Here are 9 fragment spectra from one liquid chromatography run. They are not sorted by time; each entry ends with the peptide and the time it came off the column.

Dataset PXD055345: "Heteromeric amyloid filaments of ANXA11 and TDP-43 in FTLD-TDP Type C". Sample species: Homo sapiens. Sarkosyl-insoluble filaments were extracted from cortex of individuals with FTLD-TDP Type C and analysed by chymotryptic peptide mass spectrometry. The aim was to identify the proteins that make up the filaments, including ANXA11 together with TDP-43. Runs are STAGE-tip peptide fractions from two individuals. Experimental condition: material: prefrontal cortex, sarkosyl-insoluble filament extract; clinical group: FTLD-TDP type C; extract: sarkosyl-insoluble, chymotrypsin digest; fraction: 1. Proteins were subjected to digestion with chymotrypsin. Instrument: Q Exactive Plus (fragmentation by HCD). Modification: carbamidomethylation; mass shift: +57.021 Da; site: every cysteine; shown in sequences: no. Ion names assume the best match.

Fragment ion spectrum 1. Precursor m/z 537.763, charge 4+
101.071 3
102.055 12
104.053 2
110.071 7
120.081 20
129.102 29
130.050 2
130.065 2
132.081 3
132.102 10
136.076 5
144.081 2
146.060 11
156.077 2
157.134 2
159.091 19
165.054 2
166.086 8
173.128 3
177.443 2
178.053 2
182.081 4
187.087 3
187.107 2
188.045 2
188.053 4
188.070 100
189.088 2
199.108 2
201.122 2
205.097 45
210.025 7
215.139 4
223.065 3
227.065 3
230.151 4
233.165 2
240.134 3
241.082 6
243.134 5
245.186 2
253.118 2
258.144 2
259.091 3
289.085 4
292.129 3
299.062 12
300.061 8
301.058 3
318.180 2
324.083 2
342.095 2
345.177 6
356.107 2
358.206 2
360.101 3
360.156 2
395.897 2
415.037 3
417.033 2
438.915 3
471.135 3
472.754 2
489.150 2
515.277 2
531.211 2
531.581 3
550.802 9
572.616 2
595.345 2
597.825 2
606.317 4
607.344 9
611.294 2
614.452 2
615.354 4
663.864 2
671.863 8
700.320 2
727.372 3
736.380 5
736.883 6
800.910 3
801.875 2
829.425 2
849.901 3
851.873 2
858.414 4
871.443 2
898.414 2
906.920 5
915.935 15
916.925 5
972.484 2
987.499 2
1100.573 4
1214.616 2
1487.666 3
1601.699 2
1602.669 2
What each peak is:
| m/z | ion |
|---|---|
| 205.097 | y1 +W |
| 318.180 | y2 +L |
| 230.151 | b2 +KT |
| 345.177 | b3 +D |
| 987.499 | b9 |
| 1100.573 | b10 +I |
| 550.802 | b10 2+ |
| 607.344 | b11 2+ +L |
| 671.863 | b12 2+ +E |
| 736.380 | b13 2+ +E |
| 800.910 | b14 2+ +E |
| 858.414 | b15 2+ +D |
| 572.616 | b15 3+ |
| 915.935 | b16 2+ +D |
| 972.484 | b17 2+ +L |
| 187.087 | y1-H2O |
| 1601.699 | y13-NH3 |
| 727.372 | b13-H2O 2+ |
| 849.901 | b15-NH3 2+ |
| 906.920 | b16-H2O 2+ |
| 342.095 | EDD-H2O internal |
| 360.101 | EDD internal |
| 102.055 | immonium E |
| 159.091 | immonium W |
| 736.883 | b13 2+ 13C |
First choice: KTDGKEKEAILEEEDDLW - 0.99
RT: 83.4 min

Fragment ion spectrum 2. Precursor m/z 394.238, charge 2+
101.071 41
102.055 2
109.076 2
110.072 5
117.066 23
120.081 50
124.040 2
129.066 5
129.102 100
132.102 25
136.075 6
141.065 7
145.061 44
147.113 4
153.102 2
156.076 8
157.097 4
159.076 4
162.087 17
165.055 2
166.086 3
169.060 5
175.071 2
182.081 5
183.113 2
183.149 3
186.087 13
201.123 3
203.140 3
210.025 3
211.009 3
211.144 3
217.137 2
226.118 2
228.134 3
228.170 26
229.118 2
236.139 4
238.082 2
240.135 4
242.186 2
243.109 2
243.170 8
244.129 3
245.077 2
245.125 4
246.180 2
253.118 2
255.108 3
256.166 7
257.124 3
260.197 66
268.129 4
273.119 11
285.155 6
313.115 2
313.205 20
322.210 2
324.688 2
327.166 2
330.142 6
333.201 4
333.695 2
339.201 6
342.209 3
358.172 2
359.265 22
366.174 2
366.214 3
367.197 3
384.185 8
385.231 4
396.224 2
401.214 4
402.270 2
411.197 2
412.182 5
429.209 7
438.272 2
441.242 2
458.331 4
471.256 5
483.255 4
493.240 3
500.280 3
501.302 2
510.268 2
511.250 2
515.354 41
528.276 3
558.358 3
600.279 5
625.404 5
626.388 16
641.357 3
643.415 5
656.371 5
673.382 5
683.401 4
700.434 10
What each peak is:
| m/z | ion |
|---|---|
| 132.102 | y1 +L |
| 260.197 | y2 +K |
| 359.265 | y3 +V |
| 458.331 | y4 +V |
| 515.354 | y5 +G |
| 643.415 | y6 +Q |
| 322.210 | y6 2+ |
| 700.434 | y7 +G |
| 145.061 | b2 +SG |
| 273.119 | b3 +Q |
| 330.142 | b4 +G |
| 429.209 | b5 +V |
| 528.276 | b6 +V |
| 656.371 | b7 +K |
| 242.186 | y2-H2O |
| 243.170 | y2-NH3 |
| 626.388 | y6-NH3 |
| 683.401 | y7-NH3 |
| 342.209 | y7-NH3 2+ |
| 255.108 | b3-H2O |
| 313.115 | b4-NH3 |
| 411.197 | b5-H2O |
| 412.182 | b5-NH3 |
| 510.268 | b6-H2O |
| 511.250 | b6-NH3 |
| 117.066 | a2 |
| 245.125 | a3 |
| 401.214 | a5 |
| 500.280 | a6 |
| 385.231 | precursor-H2O 2+ |
| 129.102 | GV-CO internal |
| 157.097 | GV internal |
| 186.087 | GQ internal |
| 228.170 | VK internal |
| 243.109 | GQG internal |
| 256.166 | GVV internal |
| 285.155 | QGV internal |
| 101.071 | immonium Q |
First choice: SGQGVVKL - 0.99
RT: 37.9 min

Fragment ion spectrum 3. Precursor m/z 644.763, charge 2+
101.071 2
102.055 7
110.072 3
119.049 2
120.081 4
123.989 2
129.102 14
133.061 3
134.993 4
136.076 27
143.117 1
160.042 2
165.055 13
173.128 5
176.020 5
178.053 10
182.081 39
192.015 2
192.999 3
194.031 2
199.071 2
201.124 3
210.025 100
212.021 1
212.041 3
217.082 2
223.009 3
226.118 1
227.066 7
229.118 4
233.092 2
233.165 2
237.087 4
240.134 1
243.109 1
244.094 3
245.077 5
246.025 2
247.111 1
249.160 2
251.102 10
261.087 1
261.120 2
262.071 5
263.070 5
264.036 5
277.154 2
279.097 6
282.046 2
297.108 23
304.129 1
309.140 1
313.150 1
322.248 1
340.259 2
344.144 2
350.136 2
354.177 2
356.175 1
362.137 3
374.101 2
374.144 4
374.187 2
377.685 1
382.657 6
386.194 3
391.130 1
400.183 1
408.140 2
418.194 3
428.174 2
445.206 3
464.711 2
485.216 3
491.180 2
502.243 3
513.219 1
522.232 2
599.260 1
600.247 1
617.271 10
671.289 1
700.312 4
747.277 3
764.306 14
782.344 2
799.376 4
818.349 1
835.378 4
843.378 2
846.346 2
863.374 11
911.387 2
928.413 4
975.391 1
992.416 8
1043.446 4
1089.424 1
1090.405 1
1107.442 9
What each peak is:
| m/z | ion |
|---|---|
| 182.081 | y1 +Y |
| 297.108 | y2 +D |
| 374.187 | b3 +KNM |
| 502.243 | b4 +Q |
| 617.271 | b5 +D |
| 309.140 | b5 2+ |
| 764.306 | b6 +M[+15.9949] |
| 382.657 | b6 2+ |
| 863.374 | b7 +V |
| 992.416 | b8 +E |
| 1107.442 | b9 +D |
| 279.097 | y2-H2O |
| 408.140 | y3-H2O |
| 226.118 | b2-NH3 |
| 356.175 | b3-H2O |
| 485.216 | b4-NH3 |
| 599.260 | b5-H2O |
| 600.247 | b5-NH3 |
| 700.312 | b6-CH4SO |
| 747.277 | b6-NH3 |
| 374.144 | b6-NH3 2+ |
| 799.376 | b7-CH4SO |
| 846.346 | b7-NH3 |
| 928.413 | b8-CH4SO |
| 975.391 | b8-NH3 |
| 1043.446 | b9-CH4SO |
| 1089.424 | b9-H2O |
| 835.378 | a7 |
| 344.144 | VED internal |
| 362.137 | DM[+15.9949]V internal |
| 391.130 | QDM[+15.9949] internal |
| 491.180 | DM[+15.9949]VE internal |
| 101.071 | immonium Q |
| 102.055 | immonium E |
| 136.076 | immonium Y |
First choice: KNMQDM[+15.9949]VEDY - 0.99
RT: 36.9 min

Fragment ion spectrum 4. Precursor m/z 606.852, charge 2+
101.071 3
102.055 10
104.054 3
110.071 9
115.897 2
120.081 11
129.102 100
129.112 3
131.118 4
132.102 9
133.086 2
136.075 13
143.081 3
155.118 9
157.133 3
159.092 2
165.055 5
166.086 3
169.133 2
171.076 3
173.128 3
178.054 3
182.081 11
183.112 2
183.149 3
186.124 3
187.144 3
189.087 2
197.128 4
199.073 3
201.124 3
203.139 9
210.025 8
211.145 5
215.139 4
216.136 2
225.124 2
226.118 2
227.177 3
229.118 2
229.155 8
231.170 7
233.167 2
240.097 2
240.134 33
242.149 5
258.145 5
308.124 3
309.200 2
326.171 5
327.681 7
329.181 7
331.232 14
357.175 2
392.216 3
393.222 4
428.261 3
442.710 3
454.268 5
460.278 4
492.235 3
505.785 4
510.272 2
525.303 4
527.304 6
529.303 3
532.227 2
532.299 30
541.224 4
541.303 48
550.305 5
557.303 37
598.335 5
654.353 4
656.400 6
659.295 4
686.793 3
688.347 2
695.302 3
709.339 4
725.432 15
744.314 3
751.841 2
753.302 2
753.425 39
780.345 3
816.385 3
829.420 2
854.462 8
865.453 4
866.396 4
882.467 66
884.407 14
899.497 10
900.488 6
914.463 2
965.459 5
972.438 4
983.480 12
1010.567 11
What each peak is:
| m/z | ion |
|---|---|
| 132.102 | y1 +L |
| 203.139 | y2 +A |
| 331.232 | y3 +K |
| 460.278 | y4 +E |
| 656.400 | y6 +PV |
| 393.222 | y7 2+ +E |
| 428.261 | b4 |
| 557.303 | b5 +E |
| 654.353 | b6 +P |
| 327.681 | b6 2+ |
| 753.425 | b7 +V |
| 882.467 | b8 +E |
| 1010.567 | b9 +K |
| 505.785 | b9 2+ |
| 541.303 | b10 2+ +A |
| 865.453 | b8-NH3 |
| 532.299 | b10-H2O 2+ |
| 129.112 | a1 |
| 725.432 | a7 |
| 598.335 | precursor-NH3 2+ |
| 326.171 | EPV internal |
| 329.181 | EKA internal |
| 454.268 | PVEK internal |
| 525.303 | PVEKA internal |
| 102.055 | immonium E |
First choice: RGTLEPVEKAL - 0.99
RT: 51.0 min

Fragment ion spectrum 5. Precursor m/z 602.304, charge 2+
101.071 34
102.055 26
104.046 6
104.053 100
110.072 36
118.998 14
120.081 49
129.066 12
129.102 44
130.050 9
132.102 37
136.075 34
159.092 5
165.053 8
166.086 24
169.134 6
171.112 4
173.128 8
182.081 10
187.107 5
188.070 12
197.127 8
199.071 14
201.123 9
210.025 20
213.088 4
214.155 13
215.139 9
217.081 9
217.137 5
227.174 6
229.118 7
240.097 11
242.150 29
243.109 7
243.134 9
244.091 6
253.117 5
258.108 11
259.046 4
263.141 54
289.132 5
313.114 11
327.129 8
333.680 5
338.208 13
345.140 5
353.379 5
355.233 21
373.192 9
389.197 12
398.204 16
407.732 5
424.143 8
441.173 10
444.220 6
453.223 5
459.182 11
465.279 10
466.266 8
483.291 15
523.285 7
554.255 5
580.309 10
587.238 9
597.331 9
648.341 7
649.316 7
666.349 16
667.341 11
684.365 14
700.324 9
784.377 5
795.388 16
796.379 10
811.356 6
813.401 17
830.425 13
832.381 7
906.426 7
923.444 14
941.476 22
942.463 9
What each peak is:
| m/z | ion |
|---|---|
| 132.102 | y1 +L |
| 263.141 | y2 +M |
| 242.150 | b2 +QL |
| 355.233 | b3 +L |
| 483.291 | b4 +Q |
| 597.331 | b6 +GG |
| 684.365 | b7 +S |
| 813.401 | b8 +E |
| 941.476 | b9 +Q |
| 373.192 | y3-H2O |
| 338.208 | b3-NH3 |
| 465.279 | b4-H2O |
| 466.266 | b4-NH3 |
| 523.285 | b5-NH3 |
| 580.309 | b6-NH3 |
| 666.349 | b7-H2O |
| 667.341 | b7-NH3 |
| 795.388 | b8-H2O |
| 796.379 | b8-NH3 |
| 923.444 | b9-H2O |
| 101.071 | a1 |
| 214.155 | a2 |
| 199.071 | SE-H2O internal |
| 217.081 | SE internal |
| 227.174 | LL internal |
| 240.097 | EQ-H2O internal |
| 243.109 | QGG internal |
| 258.108 | EQ internal |
| 327.129 | SEQ-H2O internal |
| 345.140 | SEQ internal |
| 102.055 | immonium E |
| 104.053 | immonium M |
First choice: QLLQGGSEQML - 0.99
RT: 82.0 min

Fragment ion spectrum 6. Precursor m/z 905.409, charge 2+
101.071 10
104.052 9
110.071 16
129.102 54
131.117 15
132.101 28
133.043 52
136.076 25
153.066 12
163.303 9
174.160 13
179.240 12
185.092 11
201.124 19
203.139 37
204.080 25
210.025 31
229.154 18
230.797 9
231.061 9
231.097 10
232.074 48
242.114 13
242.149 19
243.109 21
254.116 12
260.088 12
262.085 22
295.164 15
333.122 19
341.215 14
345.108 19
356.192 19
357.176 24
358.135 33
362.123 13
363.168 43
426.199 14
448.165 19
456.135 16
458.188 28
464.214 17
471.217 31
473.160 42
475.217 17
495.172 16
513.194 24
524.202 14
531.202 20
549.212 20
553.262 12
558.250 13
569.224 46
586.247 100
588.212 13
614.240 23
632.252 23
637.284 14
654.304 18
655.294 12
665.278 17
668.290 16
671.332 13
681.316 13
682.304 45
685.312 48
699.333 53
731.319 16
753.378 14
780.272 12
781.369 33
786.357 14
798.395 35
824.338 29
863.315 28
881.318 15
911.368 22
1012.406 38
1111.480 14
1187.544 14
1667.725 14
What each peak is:
| m/z | ion |
|---|---|
| 132.101 | y1 +L |
| 203.139 | y2 +A |
| 363.168 | y3 +C |
| 464.214 | y4 +T |
| 824.338 | y8 |
| 911.368 | y9 +S |
| 1012.406 | y10 +T |
| 1111.480 | y11 +V |
| 458.188 | b4 |
| 586.247 | b5 +Q |
| 699.333 | b6 +I |
| 798.395 | b7 +V |
| 569.224 | b5-NH3 |
| 681.316 | b6-H2O |
| 682.304 | b6-NH3 |
| 781.369 | b7-NH3 |
| 201.124 | a2 |
| 558.250 | a5 |
| 671.332 | a6 |
| 260.088 | SGD internal |
| 333.122 | TCA internal |
| 341.215 | QIV internal |
| 356.192 | NQI internal |
| 358.135 | DNQ internal |
| 471.217 | DNQI internal |
| 473.160 | DDNQ internal |
| 101.071 | immonium Q |
| 133.043 | immonium C(cam) |
First choice: LDDNQIVTSSGDTTCAL - 0.99
RT: 75.0 min

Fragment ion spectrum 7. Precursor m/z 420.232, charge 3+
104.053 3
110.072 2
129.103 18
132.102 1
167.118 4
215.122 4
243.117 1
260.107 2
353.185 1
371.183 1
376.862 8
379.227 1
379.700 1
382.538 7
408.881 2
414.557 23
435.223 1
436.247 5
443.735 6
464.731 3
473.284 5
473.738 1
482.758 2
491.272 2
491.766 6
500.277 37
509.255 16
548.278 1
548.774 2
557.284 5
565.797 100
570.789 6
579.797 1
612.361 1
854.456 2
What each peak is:
| m/z | ion |
|---|---|
| 132.102 | y1 +L |
| 473.284 | y5 |
| 379.227 | y7 2+ +QR |
| 436.247 | y8 2+ +N |
| 500.277 | y9 2+ +Q |
| 565.797 | y10 2+ +M |
| 612.361 | y6-NH3 |
| 854.456 | y8-NH3 |
| 491.766 | y9-NH3 2+ |
| 557.284 | y10-NH3 2+ |
| 243.117 | b2-NH3 |
| 414.557 | precursor-NH3 3+ |
| 260.107 | MQ internal |
| 104.053 | immonium M |
First choice: KMQNQRGGRAL - 0.99
RT: 12.1 min

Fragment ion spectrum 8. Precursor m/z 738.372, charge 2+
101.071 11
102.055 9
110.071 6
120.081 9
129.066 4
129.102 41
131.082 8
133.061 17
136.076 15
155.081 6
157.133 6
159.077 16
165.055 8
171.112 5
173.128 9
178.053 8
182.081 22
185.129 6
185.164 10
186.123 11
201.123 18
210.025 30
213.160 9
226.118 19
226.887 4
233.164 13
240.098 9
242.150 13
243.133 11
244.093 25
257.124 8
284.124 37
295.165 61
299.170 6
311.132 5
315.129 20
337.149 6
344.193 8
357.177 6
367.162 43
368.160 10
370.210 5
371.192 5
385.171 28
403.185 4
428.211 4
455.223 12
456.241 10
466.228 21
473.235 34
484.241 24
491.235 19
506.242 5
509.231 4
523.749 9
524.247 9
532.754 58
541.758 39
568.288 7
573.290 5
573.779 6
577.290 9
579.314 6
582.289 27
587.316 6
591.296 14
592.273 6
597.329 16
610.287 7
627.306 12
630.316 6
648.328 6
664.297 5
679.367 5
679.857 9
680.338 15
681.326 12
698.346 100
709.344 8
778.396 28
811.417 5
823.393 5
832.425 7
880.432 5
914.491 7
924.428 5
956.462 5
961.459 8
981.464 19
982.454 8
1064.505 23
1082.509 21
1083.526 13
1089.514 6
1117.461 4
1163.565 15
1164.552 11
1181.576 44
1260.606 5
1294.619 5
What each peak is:
| m/z | ion |
|---|---|
| 182.081 | y1 +Y |
| 295.165 | y2 +I |
| 778.396 | y7 |
| 159.077 | b2 +AS |
| 344.193 | b4 +GK |
| 473.235 | b5 +E |
| 698.346 | b7 +PQ |
| 981.464 | b10 +PGE |
| 491.235 | b10 2+ |
| 1082.509 | b11 +T |
| 541.758 | b11 2+ |
| 1181.576 | b12 +V |
| 591.296 | b12 2+ |
| 455.223 | b5-H2O |
| 680.338 | b7-H2O |
| 681.326 | b7-NH3 |
| 1064.505 | b11-H2O |
| 532.754 | b11-H2O 2+ |
| 1163.565 | b12-H2O |
| 1164.552 | b12-NH3 |
| 582.289 | b12-H2O 2+ |
| 131.082 | a2 |
| 155.081 | PG internal |
| 173.128 | TV-CO internal |
| 185.164 | VI-CO internal |
| 186.123 | GK internal |
| 201.123 | TV internal |
| 213.160 | VI internal |
| 226.118 | PQ internal |
| 284.124 | PGE internal |
| 385.171 | PGET internal |
| 484.241 | PGETV internal |
| 509.231 | PQPGE internal |
| 610.287 | PQPGET internal |
| 101.071 | immonium Q |
| 102.055 | immonium E |
| 136.076 | immonium Y |
First choice: ASGKEPQPGETVIY - 0.99
RT: 51.0 min

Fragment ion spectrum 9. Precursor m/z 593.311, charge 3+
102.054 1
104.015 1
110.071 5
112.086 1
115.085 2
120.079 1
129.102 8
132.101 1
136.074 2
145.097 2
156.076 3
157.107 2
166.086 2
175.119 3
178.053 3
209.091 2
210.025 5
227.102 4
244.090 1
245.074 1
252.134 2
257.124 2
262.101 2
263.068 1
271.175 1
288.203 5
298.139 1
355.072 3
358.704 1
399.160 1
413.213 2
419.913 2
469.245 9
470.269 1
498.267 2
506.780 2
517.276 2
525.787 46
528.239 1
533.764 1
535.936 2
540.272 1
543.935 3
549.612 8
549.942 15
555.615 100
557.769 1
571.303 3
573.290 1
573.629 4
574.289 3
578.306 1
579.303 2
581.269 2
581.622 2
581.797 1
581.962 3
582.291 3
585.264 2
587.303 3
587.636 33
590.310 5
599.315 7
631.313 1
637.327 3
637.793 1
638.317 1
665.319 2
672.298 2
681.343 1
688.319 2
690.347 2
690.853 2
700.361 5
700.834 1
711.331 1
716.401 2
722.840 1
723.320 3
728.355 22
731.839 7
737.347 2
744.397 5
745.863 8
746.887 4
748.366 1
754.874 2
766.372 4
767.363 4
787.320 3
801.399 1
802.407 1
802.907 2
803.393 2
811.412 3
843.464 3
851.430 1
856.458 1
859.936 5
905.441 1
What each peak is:
| m/z | ion |
|---|---|
| 132.101 | y1 +L |
| 288.203 | y2 +R |
| 637.327 | y5 +GYE |
| 766.372 | y6 +E |
| 525.787 | y8 2+ +KR |
| 590.310 | y9 2+ +E |
| 690.347 | y11 2+ +AE |
| 746.887 | y12 2+ +L |
| 811.412 | y13 2+ +E |
| 470.269 | b4 |
| 599.315 | b5 +E |
| 728.355 | b6 +E |
| 856.458 | b7 +K |
| 506.780 | b8 2+ +R |
| 571.303 | b9 2+ +E |
| 681.343 | b11 2+ +GY |
| 745.863 | b12 2+ +E |
| 271.175 | y2-NH3 |
| 748.366 | y6-H2O |
| 905.441 | y7-NH3 |
| 517.276 | y8-NH3 2+ |
| 581.797 | y9-NH3 2+ |
| 802.407 | y13-H2O 2+ |
| 802.907 | y13-NH3 2+ |
| 582.291 | b5-NH3 |
| 711.331 | b6-NH3 |
| 498.267 | b8-NH3 2+ |
| 737.347 | b12-NH3 2+ |
| 700.361 | a6 |
| 587.303 | precursor-H2O 3+ |
| 587.636 | precursor-NH3 3+ |
| 102.054 | immonium E |
| 112.086 | immonium R-NH3 |
| 136.074 | immonium Y |
| 690.853 | y11 2+ 13C |
First choice: RELAEEKREGYERL - 0.99
RT: 26.5 min